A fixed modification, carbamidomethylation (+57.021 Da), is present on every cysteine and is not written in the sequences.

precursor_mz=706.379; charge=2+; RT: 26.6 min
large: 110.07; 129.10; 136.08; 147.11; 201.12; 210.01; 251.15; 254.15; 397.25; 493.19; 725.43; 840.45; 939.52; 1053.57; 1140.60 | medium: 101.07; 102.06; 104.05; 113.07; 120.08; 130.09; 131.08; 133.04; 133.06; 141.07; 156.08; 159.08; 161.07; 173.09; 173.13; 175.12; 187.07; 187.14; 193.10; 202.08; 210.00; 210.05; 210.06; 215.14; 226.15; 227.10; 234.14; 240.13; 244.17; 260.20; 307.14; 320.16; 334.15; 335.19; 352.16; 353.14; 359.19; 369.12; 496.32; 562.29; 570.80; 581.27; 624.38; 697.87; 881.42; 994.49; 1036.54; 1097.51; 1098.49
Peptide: GTISNVDTQVHIK (0.99)
Modifications: none; Theoretical neutral mass: 1410.7467 Da; Cleavages seen: 11 of 12; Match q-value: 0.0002; Residues the ladder does not order: G1-T2
Matched peaks:
  101.07 immonium Q
  110.07 immonium H
  129.10 y1-H2O
  130.09 y1-NH3
  131.08 a2
  141.07 b2-H2O
  147.11 y1
  159.08 b2
  173.13 internal IS-CO
  187.14 internal TI-CO
  201.12 internal IS
  202.08 internal SN
  215.14 internal TI
  244.17 a3
  251.15 internal HI
  254.15 b3-H2O
  260.20 y2
  359.19 b4
  397.25 y3
  496.32 y4
  562.29 y10-NH3(2+)
  570.80 y10(2+)
  624.38 y5
  697.87 precursor-NH3(2+)
  725.43 y6
  840.45 y7
  939.52 y8
  1036.54 y9-NH3
  1053.57 y9
  1140.60 y10

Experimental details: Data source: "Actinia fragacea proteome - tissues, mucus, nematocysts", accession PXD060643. Sample from Actinia fragacea. Sample conditions: extract: SDT buffer protein extract, trypsin digest. The digestion used trypsin. Instrument = Q Exactive HF.